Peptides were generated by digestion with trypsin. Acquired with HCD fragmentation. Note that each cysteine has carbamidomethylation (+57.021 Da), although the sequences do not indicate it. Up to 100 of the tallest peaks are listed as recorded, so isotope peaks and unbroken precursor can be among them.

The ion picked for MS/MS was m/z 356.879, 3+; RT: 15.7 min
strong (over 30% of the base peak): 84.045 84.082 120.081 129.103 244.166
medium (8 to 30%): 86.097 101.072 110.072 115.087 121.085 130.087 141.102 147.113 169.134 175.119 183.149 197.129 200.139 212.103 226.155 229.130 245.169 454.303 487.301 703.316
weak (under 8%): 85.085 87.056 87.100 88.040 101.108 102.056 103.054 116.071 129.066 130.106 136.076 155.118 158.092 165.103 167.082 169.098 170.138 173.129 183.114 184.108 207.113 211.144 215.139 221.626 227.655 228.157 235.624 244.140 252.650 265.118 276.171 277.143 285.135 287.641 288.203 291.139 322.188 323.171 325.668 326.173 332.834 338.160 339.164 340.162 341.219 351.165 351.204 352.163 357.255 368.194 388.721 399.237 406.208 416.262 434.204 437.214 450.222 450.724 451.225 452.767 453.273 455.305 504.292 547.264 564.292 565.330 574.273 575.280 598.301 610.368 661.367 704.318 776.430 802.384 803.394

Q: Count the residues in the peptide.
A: Its length is 9 residues.

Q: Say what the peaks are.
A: 84.045 Q-17 immonium, 84.082 K-17 immonium, 85.085 K-17 immonium isotope, 86.097 L/I immonium, 87.056 N immonium, 87.100 L/I immonium isotope, 101.072 Q immonium, 101.108 K immonium, 120.081 F immonium, 121.085 F immonium isotope, 129.103 y1-18, 130.087 y1-17, 130.106 y1-18 isotope, 147.113 y1, 226.155 y2-18, 227.655 y4^2, 228.157 y4^2 isotope, 235.624 b4-17^2, 244.140 b4^2, 244.166 y2, 245.169 y2 isotope, 276.171 b2, 340.162 internal PNQ, 351.204 prec-17^3, 388.721 y7-17^2, 437.214 internal PNQP, 452.767 y8-17^2, 453.273 y8-17^2 isotope, 454.303 y4, 455.305 y4 isotope, 565.330 y5-17, 598.301 b5-17, 776.430 y7-17

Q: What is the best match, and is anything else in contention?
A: FKPNQPLPK
ID confidence: 99%

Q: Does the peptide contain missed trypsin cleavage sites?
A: There are none.

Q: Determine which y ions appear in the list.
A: y1, y2 and y4.